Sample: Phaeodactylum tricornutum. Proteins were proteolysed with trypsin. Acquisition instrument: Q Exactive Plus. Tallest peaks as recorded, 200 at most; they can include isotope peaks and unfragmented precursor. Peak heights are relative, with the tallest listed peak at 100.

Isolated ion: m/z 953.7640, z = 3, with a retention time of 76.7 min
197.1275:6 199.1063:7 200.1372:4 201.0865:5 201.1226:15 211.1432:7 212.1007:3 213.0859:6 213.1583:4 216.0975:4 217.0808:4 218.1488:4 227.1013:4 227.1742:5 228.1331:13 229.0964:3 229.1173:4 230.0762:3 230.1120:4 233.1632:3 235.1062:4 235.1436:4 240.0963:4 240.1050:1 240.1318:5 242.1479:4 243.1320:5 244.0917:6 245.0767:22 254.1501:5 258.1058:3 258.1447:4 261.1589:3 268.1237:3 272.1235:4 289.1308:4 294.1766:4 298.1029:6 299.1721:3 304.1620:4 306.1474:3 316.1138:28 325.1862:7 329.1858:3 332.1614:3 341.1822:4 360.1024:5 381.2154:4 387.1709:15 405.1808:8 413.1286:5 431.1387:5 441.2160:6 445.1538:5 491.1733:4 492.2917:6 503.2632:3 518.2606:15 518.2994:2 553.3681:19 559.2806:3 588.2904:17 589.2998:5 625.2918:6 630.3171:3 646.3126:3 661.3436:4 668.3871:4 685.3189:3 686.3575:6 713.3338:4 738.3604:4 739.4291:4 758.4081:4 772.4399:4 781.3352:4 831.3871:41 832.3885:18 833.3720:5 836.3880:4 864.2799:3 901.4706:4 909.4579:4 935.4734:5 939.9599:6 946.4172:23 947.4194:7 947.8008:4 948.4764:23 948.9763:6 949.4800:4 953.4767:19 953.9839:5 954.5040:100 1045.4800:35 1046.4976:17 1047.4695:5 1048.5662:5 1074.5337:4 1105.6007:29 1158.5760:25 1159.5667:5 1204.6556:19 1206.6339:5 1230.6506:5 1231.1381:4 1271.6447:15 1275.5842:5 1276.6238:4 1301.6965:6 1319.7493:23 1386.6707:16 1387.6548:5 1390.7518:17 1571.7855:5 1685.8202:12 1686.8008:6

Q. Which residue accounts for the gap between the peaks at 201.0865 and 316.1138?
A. The gap is 115.0273, which matches aspartate (D), residue mass 115.0269.

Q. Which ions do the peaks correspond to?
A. 304.1620 -> y2, 441.2160 -> y3, 588.2904 -> y4, 831.3871 -> y6, 946.4172 -> y7, 1045.4800 -> y8, 1158.5760 -> y9, 1271.6447 -> y10, 1386.6707 -> y11, 1571.7855 -> y13, 1685.8202 -> y14, 948.4764 -> y16^2, 201.0865 -> b2, 316.1138 -> b3, 445.1538 -> b4, 685.3189 -> y11-NH3^2, 939.9599 -> y16-NH3^2, 298.1029 -> b3-H2O, 272.1235 -> internal VDG, 325.1862 -> internal PIN, 360.1024 -> internal DED, 431.1387 -> internal ADED, 625.2918 -> internal PINGQD, 832.3885 -> y6 iso1, 947.4194 -> y7 iso1, 948.9763 -> y16^2 iso1, 949.4800 -> y16^2 iso2

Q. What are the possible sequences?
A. [+42.0106]-SADEDSSETPINGQDLIVDGWFHER
Confidence: 99%

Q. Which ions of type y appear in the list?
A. y2, y3, y4, y6, y7, y8, y9, y10, y11, y13, y14 and y16.

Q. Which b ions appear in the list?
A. b2, b3 and b4.

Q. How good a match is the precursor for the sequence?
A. Expected m/z 953.7616; deviation +2.5 ppm.